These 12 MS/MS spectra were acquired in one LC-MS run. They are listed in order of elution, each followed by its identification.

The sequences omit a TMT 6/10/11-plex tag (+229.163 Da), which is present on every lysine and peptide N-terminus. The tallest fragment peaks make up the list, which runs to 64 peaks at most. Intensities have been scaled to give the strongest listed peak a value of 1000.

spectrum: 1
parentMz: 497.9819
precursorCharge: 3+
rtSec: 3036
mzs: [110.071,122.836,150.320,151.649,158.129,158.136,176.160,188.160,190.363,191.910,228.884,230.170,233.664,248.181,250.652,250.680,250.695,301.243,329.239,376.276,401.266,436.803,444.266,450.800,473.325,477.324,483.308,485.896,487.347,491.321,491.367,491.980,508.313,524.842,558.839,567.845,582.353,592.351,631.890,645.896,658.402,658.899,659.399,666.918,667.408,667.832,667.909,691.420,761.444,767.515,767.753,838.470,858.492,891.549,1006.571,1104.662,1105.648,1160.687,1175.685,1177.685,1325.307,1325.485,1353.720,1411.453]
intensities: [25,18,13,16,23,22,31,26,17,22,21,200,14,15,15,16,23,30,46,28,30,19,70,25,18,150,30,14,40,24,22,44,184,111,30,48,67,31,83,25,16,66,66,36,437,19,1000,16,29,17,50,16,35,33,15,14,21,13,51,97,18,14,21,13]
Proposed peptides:
1) VDKVDTK, 0.99
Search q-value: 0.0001
Protein match: Pur operon repressor (purR, A0A7Y7QFK4)
Position in protein: 252-258
Matched peaks:
* 376.276 = y1
* 477.324 = y2
* 592.351 = y3
* 691.420 = y4
* 524.842 = y5^2
* 582.353 = y6^2
* 329.239 = b1
* 444.266 = b2
* 401.266 = b3^2
* 450.800 = b4^2
* 508.313 = b5^2
* 558.839 = b6^2
* 301.243 = a1
* 491.980 = precursor-H2O^3
* 230.170 = whole tag

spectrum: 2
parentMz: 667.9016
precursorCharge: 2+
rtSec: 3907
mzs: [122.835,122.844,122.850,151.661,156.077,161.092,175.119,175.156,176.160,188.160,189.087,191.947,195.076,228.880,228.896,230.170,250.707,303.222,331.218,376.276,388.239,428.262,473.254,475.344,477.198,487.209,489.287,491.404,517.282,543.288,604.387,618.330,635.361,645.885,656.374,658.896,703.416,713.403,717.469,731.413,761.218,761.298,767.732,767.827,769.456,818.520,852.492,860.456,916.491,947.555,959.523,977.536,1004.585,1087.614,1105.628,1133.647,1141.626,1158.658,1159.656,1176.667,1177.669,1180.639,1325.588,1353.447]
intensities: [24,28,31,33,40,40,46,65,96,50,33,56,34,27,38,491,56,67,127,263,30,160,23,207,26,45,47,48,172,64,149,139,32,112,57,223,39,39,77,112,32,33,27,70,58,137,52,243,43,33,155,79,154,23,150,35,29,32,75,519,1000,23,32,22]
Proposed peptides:
1) TGETIEVK, 0.99
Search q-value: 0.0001
Protein match: Proline--tRNA ligase (proS, A0A853J1Y7)
Position in protein: 546-553
Matched peaks:
* 376.276 = y1
* 475.344 = y2
* 604.387 = y3
* 717.469 = y4
* 818.520 = y5
* 947.555 = y6
* 1004.585 = y7
* 331.218 = b1
* 388.239 = b2
* 517.282 = b3
* 618.330 = b4
* 731.413 = b5
* 860.456 = b6
* 959.523 = b7
* 713.403 = b5-H2O
* 303.222 = a1
* 489.287 = a3
* 703.416 = a5
* 658.896 = precursor-H2O^2
* 230.170 = whole tag

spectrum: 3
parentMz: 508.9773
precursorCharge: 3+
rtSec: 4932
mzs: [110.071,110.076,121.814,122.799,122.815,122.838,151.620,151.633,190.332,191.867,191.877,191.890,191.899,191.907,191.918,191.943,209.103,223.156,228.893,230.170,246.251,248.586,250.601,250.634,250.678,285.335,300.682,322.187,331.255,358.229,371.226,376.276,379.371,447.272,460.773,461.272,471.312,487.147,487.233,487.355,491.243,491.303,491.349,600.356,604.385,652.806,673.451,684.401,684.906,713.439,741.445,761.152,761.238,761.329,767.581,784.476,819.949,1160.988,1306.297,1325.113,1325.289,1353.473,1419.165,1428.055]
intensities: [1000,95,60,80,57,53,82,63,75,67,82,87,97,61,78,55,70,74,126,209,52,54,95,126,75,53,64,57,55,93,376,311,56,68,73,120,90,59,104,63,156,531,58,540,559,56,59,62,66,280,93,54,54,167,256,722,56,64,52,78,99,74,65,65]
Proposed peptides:
1) QLEIAHLDK, 0.99
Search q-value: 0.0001
Matched peaks:
* 376.276 = y1
* 491.303 = y2
* 604.385 = y3
* 741.445 = y4
* 371.226 = y4^2
* 358.229 = b1
* 471.312 = b2
* 600.356 = b3
* 713.439 = b4
* 784.476 = b5
* 461.272 = b6^2
* 209.103 = int AH
* 322.187 = int IAH
* 110.071 = imm. H
* 230.170 = whole tag

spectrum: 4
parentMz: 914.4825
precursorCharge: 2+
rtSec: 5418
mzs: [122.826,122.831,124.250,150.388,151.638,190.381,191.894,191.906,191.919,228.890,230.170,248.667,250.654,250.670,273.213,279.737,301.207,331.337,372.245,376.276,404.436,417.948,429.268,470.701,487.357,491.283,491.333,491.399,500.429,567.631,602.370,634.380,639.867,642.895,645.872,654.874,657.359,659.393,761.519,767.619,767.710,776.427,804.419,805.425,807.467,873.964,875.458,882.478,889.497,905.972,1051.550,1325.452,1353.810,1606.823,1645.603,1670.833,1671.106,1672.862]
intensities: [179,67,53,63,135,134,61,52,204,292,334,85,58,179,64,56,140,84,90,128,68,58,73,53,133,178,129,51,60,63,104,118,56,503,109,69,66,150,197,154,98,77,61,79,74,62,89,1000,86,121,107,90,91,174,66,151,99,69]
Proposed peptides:
1) AAGGGNFAM[Oxidation]FGPEK, 0.90
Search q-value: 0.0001
Matched peaks:
* 376.276 = y1
* 602.370 = y3
* 659.393 = y4
* 301.207 = b1
* 372.245 = b2
* 429.268 = b3
* 804.419 = b7
* 875.458 = b8
* 889.497 = y6-CH4SO
* 273.213 = a1
* 776.427 = a7
* 882.478 = precursor-CH4SO^2
* 905.972 = precursor-NH3^2
* 230.170 = whole tag

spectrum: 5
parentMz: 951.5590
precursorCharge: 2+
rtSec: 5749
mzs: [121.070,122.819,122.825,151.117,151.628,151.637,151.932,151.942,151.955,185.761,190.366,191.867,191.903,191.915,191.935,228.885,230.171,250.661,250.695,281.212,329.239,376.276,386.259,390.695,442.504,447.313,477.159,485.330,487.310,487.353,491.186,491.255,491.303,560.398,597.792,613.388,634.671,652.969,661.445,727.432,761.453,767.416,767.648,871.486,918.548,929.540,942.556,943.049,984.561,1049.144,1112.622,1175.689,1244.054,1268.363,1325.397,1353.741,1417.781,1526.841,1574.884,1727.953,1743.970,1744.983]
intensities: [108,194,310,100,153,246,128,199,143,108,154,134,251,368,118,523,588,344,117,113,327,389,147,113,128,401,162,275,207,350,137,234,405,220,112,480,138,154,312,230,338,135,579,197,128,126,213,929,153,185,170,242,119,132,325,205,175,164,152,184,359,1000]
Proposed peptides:
1) VGVQNGSLQETLAK, 0.99
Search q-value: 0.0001
Matched peaks:
* 376.276 = y1
* 447.313 = y2
* 560.398 = y3
* 661.445 = y4
* 918.548 = y6
* 1175.689 = y9
* 1417.781 = y11
* 329.239 = b1
* 386.259 = b2
* 485.330 = b3
* 613.388 = b4
* 727.432 = b5
* 871.486 = b7
* 984.561 = b8
* 1112.622 = b9
* 1526.841 = b13
* 942.556 = precursor-H2O^2
* 943.049 = precursor-NH3^2
* 230.171 = whole tag

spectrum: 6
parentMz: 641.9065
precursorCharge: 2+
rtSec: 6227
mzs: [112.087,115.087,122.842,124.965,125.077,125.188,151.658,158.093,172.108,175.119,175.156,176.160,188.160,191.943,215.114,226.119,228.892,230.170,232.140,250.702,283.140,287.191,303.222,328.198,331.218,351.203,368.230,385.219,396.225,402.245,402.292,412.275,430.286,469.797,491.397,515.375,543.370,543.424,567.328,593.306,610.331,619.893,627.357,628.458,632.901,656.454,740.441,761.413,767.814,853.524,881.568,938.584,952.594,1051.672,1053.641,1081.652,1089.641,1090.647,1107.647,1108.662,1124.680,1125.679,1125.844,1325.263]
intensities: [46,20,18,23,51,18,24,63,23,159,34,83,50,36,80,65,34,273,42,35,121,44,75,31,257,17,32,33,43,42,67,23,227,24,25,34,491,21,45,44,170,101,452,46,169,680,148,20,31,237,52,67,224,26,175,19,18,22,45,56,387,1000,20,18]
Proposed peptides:
1) TVLIPQGLGR, 0.99
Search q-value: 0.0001
Matched peaks:
* 175.119 = y1
* 232.140 = y2
* 402.245 = y4
* 627.357 = y6
* 740.441 = y7
* 853.524 = y8
* 952.594 = y9
* 331.218 = b1
* 430.286 = b2
* 543.370 = b3
* 656.454 = b4
* 881.568 = b6
* 938.584 = b7
* 1051.672 = b8
* 158.093 = y1-NH3
* 215.114 = y2-NH3
* 328.198 = y3-NH3
* 385.219 = y4-NH3
* 610.331 = y6-NH3
* 412.275 = b2-H2O
* 303.222 = a1
* 402.292 = a2
* 515.375 = a3
* 628.458 = a4
* 632.901 = precursor-H2O^2
* 226.119 = int PQ
* 283.140 = int PQG
* 396.225 = int IPQG
* 112.087 = imm. R-NH3
* 230.170 = whole tag

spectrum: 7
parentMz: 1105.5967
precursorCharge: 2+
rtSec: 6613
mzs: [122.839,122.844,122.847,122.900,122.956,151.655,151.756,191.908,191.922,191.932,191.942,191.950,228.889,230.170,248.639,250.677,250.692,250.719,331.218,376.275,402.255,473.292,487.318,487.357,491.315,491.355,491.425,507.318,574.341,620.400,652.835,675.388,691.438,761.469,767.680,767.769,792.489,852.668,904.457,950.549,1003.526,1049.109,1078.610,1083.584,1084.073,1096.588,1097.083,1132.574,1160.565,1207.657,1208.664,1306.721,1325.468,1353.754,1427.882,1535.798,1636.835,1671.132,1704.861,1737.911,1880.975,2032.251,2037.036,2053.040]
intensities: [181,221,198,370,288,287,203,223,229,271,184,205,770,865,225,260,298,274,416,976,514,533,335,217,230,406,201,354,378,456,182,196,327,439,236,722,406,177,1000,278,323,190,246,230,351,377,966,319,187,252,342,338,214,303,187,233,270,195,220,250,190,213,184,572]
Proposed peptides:
1) TAATTNDVEQSATALMK, 0.99
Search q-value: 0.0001
Matched peaks:
* 376.275 = y1
* 507.318 = y2
* 620.400 = y3
* 691.438 = y4
* 792.489 = y5
* 950.549 = y7
* 1078.610 = y8
* 1207.657 = y9
* 1306.721 = y10
* 1535.798 = y12
* 1636.835 = y13
* 331.218 = b1
* 402.255 = b2
* 473.292 = b3
* 574.341 = b4
* 675.388 = b5
* 904.457 = b7
* 1003.526 = b8
* 1132.574 = b9
* 1096.588 = precursor-H2O^2
* 1097.083 = precursor-NH3^2
* 230.170 = whole tag
* 1208.664 = y9 13C

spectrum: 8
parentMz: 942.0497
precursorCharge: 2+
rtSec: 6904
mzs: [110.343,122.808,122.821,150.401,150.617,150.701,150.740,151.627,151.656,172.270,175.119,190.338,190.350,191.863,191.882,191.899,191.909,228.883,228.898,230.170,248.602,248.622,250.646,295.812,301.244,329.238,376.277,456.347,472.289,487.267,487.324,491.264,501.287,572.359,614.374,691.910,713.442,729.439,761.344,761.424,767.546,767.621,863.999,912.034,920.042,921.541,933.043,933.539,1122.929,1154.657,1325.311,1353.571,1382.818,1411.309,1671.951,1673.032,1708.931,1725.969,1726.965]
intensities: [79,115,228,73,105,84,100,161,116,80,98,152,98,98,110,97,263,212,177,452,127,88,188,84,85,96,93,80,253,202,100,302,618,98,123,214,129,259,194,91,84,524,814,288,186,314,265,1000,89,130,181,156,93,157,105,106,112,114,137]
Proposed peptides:
1) VGDIVQIAETRPLSR, 0.99
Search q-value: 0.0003
Protein match: Small ribosomal subunit protein uS17 (rpsQ, A0AAP7KKR2)
Position in protein: 57-71
Matched peaks:
* 175.119 = y1
* 472.289 = y4
* 729.439 = y6
* 1382.818 = y12
* 691.910 = y12^2
* 329.238 = b1
* 501.287 = b3
* 614.374 = b4
* 713.442 = b5
* 1154.657 = b9
* 301.244 = a1
* 933.043 = precursor-H2O^2
* 933.539 = precursor-NH3^2
* 230.170 = whole tag

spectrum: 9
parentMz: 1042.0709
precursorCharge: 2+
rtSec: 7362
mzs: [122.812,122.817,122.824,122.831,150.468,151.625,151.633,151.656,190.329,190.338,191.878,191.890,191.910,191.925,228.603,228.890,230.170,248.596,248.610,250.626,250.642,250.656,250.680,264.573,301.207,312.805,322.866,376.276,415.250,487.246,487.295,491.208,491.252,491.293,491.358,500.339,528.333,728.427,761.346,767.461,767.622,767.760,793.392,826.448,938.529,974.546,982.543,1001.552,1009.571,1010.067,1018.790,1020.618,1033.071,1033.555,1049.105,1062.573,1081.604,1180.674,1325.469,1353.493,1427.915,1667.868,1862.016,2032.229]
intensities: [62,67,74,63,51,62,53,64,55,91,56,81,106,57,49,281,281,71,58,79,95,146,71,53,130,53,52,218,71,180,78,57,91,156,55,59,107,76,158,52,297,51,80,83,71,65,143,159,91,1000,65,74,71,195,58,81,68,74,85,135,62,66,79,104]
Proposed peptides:
1) ANLNNM[Oxidation]VVGVTEGYK, 0.99
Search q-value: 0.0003
Protein match: Large ribosomal subunit protein uL6 (rplF, A0A2A5L393)
Position in protein: 68-82
Matched peaks:
* 376.276 = y1
* 826.448 = y5
* 982.543 = y7
* 1081.604 = y8
* 1180.674 = y9
* 301.207 = b1
* 415.250 = b2
* 528.333 = b3
* 938.529 = b7-CH4SO
* 500.339 = a3
* 1010.067 = precursor-CH4SO^2
* 1033.071 = precursor-H2O^2
* 1033.555 = precursor-NH3^2
* 230.170 = whole tag

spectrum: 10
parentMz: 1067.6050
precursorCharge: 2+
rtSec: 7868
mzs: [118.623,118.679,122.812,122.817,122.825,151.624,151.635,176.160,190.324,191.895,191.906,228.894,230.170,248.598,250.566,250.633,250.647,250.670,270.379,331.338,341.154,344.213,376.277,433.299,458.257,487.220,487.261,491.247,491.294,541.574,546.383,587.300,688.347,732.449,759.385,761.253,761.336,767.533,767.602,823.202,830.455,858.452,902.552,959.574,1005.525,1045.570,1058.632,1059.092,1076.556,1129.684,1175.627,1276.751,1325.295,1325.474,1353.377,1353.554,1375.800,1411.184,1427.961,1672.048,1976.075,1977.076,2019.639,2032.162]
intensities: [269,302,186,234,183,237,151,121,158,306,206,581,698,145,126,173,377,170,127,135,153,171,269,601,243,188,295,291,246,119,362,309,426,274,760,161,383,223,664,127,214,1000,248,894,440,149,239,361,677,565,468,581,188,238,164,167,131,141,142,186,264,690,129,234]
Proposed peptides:
1) NNETAVFAVGGLGEIGK, 0.99
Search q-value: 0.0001
Protein match: Ribonuclease J (rnj, A0AAX0K2T1)
Position in protein: 7-23
Matched peaks:
* 376.277 = y1
* 433.299 = y2
* 546.383 = y3
* 732.449 = y5
* 902.552 = y7
* 959.574 = y8
* 1129.684 = y10
* 1276.751 = y11
* 344.213 = b1
* 458.257 = b2
* 587.300 = b3
* 688.347 = b4
* 759.385 = b5
* 858.452 = b6
* 1005.525 = b7
* 1076.556 = b8
* 1175.627 = b9
* 830.455 = y15-NH3^2
* 1059.092 = precursor-NH3^2
* 230.170 = whole tag

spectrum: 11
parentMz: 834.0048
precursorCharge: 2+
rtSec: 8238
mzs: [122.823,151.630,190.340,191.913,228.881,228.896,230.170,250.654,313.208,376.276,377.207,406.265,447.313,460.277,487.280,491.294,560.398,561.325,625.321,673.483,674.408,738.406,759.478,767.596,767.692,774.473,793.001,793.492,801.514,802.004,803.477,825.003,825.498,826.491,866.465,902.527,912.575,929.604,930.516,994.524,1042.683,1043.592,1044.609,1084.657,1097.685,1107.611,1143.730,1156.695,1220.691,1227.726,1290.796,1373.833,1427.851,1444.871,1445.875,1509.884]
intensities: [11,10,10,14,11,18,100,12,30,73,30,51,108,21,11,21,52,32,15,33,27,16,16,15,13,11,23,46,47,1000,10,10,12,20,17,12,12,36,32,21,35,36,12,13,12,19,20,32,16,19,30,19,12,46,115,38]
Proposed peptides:
1) M[Oxidation]FTLQQLIAK, 0.99
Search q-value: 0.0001
Protein match: Dihydroorotase (pyrC, A0AAC9LVY6)
Position in protein: 340-349
Matched peaks:
* 376.276 = y1
* 447.313 = y2
* 560.398 = y3
* 673.483 = y4
* 929.604 = y6
* 1042.683 = y7
* 1143.730 = y8
* 1290.796 = y9
* 377.207 = b1
* 625.321 = b3
* 738.406 = b4
* 866.465 = b5
* 994.524 = b6
* 1107.611 = b7
* 1220.691 = b8
* 912.575 = y6-NH3
* 460.277 = b2-CH4SO
* 561.325 = b3-CH4SO
* 674.408 = b4-CH4SO
* 1156.695 = b8-CH4SO
* 1227.726 = b9-CH4SO
* 802.004 = precursor-CH4SO^2
* 825.003 = precursor-H2O^2
* 230.170 = whole tag
* 825.498 = precursor-H2O^2 13C

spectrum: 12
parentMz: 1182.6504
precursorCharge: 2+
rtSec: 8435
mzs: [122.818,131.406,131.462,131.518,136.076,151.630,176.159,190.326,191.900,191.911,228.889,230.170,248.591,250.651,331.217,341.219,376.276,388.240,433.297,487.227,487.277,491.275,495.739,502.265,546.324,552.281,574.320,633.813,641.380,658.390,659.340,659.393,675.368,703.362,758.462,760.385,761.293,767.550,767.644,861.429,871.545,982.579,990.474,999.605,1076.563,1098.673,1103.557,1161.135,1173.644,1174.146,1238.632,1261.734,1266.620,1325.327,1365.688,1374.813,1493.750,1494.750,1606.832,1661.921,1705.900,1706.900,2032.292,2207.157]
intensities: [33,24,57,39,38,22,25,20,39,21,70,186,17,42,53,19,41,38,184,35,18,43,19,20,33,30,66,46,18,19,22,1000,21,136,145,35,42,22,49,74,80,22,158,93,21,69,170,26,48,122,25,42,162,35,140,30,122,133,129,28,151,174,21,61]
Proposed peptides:
1) TGWEGTELYVQLVPEGK, 0.99
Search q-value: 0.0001
Matched peaks:
* 376.276 = y1
* 433.297 = y2
* 659.393 = y4
* 758.462 = y5
* 871.545 = y6
* 999.605 = y7
* 1098.673 = y8
* 1261.734 = y9
* 1374.813 = y10
* 1661.921 = y13
* 331.217 = b1
* 388.240 = b2
* 574.320 = b3
* 703.362 = b4
* 760.385 = b5
* 861.429 = b6
* 990.474 = b7
* 1103.557 = b8
* 1266.620 = b9
* 1365.688 = b10
* 1493.750 = b11
* 1606.832 = b12
* 1705.900 = b13
* 641.380 = y4-H2O
* 982.579 = y7-NH3
* 546.324 = a3
* 675.368 = a4
* 1238.632 = a9
* 1173.644 = precursor-H2O^2
* 341.219 = int VQL
* 136.076 = imm. Y
* 230.170 = whole tag
* 1174.146 = precursor-H2O^2 13C
* 1494.750 = b11 13C
* 1706.900 = b13 13C

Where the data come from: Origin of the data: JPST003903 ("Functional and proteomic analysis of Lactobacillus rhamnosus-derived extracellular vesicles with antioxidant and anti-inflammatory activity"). The sample under study is from Lacticaseibacillus rhamnosus. The study compares the proteomes of naturally secreted extracellular vesicles (EVs) and artificially generated cell-derived vesicles (CDVs) from a water kefir isolate of Lactobacillus rhamnosus. The vesicle types were also compared in antioxidant and anti-inflammatory cell assays. Six samples were TMT 6-plex labelled and pooled into one LC-MS/MS run. Conditions of this sample: strain: BS-Pro-8 (KCTC 15876BP); material: bacterial vesicles (extracellular vesicles and cell-derived vesicles, pooled); method: TMT 6-plex, nano-LC C18, Orbitrap Exploris 480; tmt channels: extracellular vesicles and cell-derived vesicles. Cleaved with trypsin. Acquired with HCD fragmentation.